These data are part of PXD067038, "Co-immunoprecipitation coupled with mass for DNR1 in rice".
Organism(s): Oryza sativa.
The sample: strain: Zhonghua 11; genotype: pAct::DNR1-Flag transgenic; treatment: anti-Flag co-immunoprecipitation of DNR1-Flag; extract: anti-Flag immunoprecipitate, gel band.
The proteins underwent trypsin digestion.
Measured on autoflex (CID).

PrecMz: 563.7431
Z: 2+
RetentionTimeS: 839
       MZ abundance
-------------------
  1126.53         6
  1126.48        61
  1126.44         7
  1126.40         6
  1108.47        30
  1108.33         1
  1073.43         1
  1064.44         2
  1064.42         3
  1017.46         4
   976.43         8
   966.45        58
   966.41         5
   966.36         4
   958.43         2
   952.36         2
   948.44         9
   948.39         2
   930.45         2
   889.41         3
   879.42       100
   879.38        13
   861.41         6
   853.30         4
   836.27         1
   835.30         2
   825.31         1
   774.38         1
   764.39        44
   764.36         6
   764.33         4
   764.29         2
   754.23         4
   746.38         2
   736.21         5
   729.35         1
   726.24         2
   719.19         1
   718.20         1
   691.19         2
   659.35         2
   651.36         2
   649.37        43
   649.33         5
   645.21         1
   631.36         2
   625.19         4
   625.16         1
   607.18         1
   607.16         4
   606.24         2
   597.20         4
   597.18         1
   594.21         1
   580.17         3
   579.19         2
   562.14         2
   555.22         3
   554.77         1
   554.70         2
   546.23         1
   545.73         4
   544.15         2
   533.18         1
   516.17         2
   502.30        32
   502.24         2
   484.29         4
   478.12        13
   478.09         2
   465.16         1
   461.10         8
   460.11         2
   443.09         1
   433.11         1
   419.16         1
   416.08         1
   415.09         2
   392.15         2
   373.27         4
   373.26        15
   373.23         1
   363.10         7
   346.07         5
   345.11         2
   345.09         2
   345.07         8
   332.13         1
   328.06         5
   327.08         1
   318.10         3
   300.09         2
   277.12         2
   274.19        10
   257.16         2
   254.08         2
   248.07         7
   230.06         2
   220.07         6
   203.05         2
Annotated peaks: 274.19 (y2), 373.26 (y3), 502.30 (y4), 649.37 (y5), 764.39 (y6), 879.42 (y7), 966.45 (y8), 248.07 (b2), 363.10 (b3), 478.12 (b4), 625.19 (b5), 754.23 (b6), 853.30 (b7), 952.36 (b8), 257.16 (y2-NH3), 484.29 (y4-H2O), 631.36 (y5-H2O), 746.38 (y6-H2O), 861.41 (y7-H2O), 948.44 (y8-H2O), 230.06 (b2-H2O), 460.11 (b4-H2O), 607.18 (b5-H2O), 835.30 (b7-H2O), 220.07 (a2), 597.20 (a5), 726.24 (a6), 825.31 (a7), 1126.48 (precursor), 277.12 (internal FE), 318.10 (internal SDD), 392.15 (internal DFE), 465.16 (internal SDDF)
Suggested sequence: C(cam)SDDFEVVR
Confidence: almost certain
Formula: C46H71N13O18S; Monoisotopic mass: 1125.4761 Da; Bonds covered: 8 of 8; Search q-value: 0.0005; Neutral mass: 1125.472 Da; Order taken from the database: none